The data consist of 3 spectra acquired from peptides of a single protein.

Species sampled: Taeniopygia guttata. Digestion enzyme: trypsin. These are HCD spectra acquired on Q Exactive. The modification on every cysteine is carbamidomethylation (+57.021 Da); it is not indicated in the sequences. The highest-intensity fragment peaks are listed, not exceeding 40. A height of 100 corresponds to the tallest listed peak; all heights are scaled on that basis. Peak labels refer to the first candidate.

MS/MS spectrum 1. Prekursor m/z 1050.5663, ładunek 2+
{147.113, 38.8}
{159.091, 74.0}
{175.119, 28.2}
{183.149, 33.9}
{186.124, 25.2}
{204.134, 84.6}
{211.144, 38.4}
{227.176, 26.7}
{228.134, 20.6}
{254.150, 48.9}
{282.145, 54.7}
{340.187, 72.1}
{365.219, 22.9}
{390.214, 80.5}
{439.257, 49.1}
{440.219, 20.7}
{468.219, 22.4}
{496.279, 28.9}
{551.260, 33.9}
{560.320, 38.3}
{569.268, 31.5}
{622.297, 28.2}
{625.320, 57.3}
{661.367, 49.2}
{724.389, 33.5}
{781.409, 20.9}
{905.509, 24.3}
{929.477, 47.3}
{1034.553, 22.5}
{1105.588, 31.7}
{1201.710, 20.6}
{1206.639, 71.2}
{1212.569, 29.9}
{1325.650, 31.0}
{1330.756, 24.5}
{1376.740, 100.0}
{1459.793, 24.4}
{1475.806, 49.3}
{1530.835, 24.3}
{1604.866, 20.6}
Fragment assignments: 147.113 -> y1, 340.187 -> internal PLE, 365.219 -> y3, 439.257 -> internal PLEV, 496.279 -> b5, 625.320 -> b6, 724.389 -> b7, 781.409 -> b8, 905.509 -> y8, 1034.553 -> y9, 1105.588 -> y10, 1206.639 -> y11, 1376.740 -> y13, 1475.806 -> y14, 1604.866 -> y15
Assignment: VADPLEVGITAEGLQEIFAK
Confidence: firm, 99%

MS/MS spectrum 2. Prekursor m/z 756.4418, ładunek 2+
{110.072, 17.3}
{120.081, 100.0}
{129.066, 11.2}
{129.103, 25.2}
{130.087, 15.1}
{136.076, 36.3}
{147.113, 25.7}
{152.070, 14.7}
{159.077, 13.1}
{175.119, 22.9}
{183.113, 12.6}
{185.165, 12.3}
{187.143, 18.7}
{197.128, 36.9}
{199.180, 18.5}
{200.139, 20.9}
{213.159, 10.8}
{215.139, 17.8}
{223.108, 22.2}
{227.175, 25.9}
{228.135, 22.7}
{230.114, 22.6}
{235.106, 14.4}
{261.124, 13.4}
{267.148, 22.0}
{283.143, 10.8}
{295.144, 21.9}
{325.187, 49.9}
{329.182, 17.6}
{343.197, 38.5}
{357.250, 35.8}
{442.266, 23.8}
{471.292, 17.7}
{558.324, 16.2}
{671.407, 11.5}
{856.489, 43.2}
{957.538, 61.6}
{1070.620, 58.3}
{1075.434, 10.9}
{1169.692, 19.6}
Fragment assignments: 129.103 -> y1-H2O, 130.087 -> y1-NH3, 147.113 -> y1, 159.077 -> internal TG, 185.165 -> internal VL-CO, 187.143 -> a2, 197.128 -> b2-H2O, 200.139 -> internal QV-CO, 213.159 -> internal VL, 215.139 -> b2, 228.135 -> internal QV, 230.114 -> internal TQ, 325.187 -> b3-H2O, 329.182 -> internal TQV, 343.197 -> b3, 357.250 -> y3, 442.266 -> b4, 471.292 -> y4, 558.324 -> y5, 671.407 -> y6, 856.489 -> y8, 957.538 -> y9, 1070.620 -> y10, 1169.692 -> y11
Assignment: LTQVLTGQLSNPIK
Confidence: firm, 99%

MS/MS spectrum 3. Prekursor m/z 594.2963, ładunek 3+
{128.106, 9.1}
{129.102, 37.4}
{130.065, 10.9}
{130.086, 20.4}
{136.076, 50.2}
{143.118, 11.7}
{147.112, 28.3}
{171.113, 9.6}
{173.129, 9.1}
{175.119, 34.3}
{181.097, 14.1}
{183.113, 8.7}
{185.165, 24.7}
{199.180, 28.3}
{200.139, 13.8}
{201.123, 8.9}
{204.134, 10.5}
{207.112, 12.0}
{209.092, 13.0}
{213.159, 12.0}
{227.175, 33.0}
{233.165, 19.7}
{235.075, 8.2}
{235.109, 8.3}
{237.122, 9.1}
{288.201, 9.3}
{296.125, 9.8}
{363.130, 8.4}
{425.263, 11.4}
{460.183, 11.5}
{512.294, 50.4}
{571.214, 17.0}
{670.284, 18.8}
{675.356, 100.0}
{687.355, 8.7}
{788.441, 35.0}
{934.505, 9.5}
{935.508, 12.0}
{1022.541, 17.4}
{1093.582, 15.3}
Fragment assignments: 136.076 -> imm. Y, 143.118 -> internal VA-CO, 171.113 -> internal VA, 175.119 -> y1, 207.112 -> internal SF-CO, 209.092 -> b2-H2O, 235.075 -> internal SM(ox), 235.109 -> internal SF, 288.201 -> y2, 296.125 -> b3-H2O, 363.130 -> internal SM(ox)Q, 425.263 -> y3, 460.183 -> internal PSM(ox)Q, 512.294 -> y4, 571.214 -> b5-H2O, 670.284 -> b6-H2O, 675.356 -> y5, 788.441 -> y6, 935.508 -> y7, 1022.541 -> y8, 1093.582 -> y9
Assignment: EPSM(ox)QVASFIYSHLR
Confidence: firm, 99%

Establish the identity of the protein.
Uncharacterized protein (LOC100227069, H0Z8U7).